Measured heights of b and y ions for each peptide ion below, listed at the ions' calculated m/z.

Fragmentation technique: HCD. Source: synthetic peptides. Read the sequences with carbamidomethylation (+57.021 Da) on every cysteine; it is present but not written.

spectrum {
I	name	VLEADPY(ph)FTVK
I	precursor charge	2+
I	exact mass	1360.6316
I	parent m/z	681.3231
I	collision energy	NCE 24
| mass/charge | RelativeIntensity (%) | Ion |
| ---: | ---: | ---: |
| 147.11 | 6 | y1 |
| 213.16 | 71 | b2 |
| 246.18 | 2 | y2 |
| 342.20 | 34 | b3 |
| 347.23 | 2 | y3 |
| 413.24 | 18 | b4 |
| 417.69 | 33 | y6++ |
| 475.21 | 11 | y7++ |
| 494.30 | 3 | y4 |
| 510.73 | 2 | y8++ |
| 528.27 | 27 | b5 |
| 575.25 | 18 | y9++ |
| 631.79 | 22 | y10++ |
| 737.33 | 2 | y5 |
| 834.38 | 100 | y6 |
| 949.41 | 53 | y7 |
| 1020.44 | 49 | y8 |
| 1149.49 | 51 | y9 |
| 1215.53 | 1 | b10 |
| 1262.57 | 3 | y10 |
}

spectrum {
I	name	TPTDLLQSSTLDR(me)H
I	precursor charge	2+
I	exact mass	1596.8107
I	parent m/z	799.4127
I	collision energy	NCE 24
| mass/charge | RelativeIntensity (%) | Ion |
| ---: | ---: | ---: |
| 156.08 | 30 | y1 |
| 199.11 | 8 | b2 |
| 300.16 | 3 | b3 |
| 326.19 | 32 | y2 |
| 415.18 | 28 | b4 |
| 441.22 | 16 | y3 |
| 528.27 | 39 | b5 |
| 554.30 | 14 | y4 |
| 592.33 | 17 | y10++ |
| 641.35 | 48 | b6 |
| 649.84 | 13 | y11++ |
| 655.35 | 19 | y5 |
| 700.36 | 58 | y12++ |
| 721.88 | 26 | b13++ |
| 742.38 | 37 | y6 |
| 748.89 | 47 | y13++ |
| 769.41 | 38 | b7 |
| 829.42 | 87 | y7 |
| 856.44 | 16 | b8 |
| 957.47 | 100 | y8 |
| 1070.56 | 64 | y9 |
| 1183.64 | 21 | y10 |
| 1272.63 | 19 | b12 |
| 1298.67 | 7 | y11 |
| 1399.72 | 12 | y12 |
| 1442.75 | 34 | b13 |
}

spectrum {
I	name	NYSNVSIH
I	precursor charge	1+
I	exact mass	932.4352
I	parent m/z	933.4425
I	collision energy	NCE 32
| mass/charge | RelativeIntensity (%) | Ion |
| ---: | ---: | ---: |
| 156.08 | 100 | y1 |
| 269.16 | 31 | y2 |
| 278.11 | 50 | b2 |
| 356.19 | 61 | y3 |
| 365.15 | 17 | b3 |
| 455.26 | 24 | y4 |
| 479.19 | 25 | b4 |
| 578.26 | 49 | b5 |
| 656.34 | 16 | y6 |
}

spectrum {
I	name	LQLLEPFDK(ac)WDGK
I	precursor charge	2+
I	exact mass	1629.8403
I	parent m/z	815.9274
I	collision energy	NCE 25
| mass/charge | RelativeIntensity (%) | Ion |
| ---: | ---: | ---: |
| 204.13 | 3 | y2 |
| 242.15 | 50 | b2 |
| 319.16 | 4 | y3 |
| 355.23 | 41 | b3 |
| 468.32 | 11 | b4 |
| 505.24 | 5 | y4 |
| 517.75 | 3 | y8++ |
| 582.27 | 1 | y9++ |
| 597.36 | 18 | b5 |
| 675.35 | 5 | y5 |
| 695.36 | 6 | y11++ |
| 759.39 | 2 | y12++ |
| 790.37 | 3 | y6 |
| 937.44 | 2 | y7 |
| 1034.49 | 100 | y8 |
| 1126.61 | 1 | b9 |
| 1163.54 | 37 | y9 |
| 1276.62 | 26 | y10 |
| 1312.69 | 1 | b10 |
| 1389.70 | 31 | y11 |
| 1427.72 | 1 | b11 |
}